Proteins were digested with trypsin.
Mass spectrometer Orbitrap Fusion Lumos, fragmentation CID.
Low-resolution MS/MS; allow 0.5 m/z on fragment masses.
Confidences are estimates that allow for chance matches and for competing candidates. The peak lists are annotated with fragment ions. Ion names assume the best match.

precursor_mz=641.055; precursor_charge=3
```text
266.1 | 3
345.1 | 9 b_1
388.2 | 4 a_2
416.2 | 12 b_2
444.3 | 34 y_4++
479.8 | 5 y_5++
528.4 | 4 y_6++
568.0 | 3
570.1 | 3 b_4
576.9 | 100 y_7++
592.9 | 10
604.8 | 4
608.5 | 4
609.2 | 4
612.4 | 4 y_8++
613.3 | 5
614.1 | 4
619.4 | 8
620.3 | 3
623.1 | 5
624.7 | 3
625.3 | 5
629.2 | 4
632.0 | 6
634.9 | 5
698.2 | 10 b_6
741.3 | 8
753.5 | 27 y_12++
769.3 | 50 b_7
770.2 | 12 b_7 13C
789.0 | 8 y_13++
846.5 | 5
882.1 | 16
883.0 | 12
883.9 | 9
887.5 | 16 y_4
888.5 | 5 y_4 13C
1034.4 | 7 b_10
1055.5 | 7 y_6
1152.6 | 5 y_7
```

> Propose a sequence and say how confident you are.
(+229.16)-DAPGAGAPPAPGK(+229.16)K(+229.16) - 99%

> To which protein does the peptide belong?
Serine/threonine-protein phosphatase 6 regulatory subunit 2 (PPP6R2, O75170), residues 686 to 699.

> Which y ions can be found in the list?
y4, y5, y6, y7, y8, y12 and y13.

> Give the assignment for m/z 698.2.
Ion: b_6. m/z: 698.2. Corresponds to the first 6 residues (DAPGAG), charge 1+.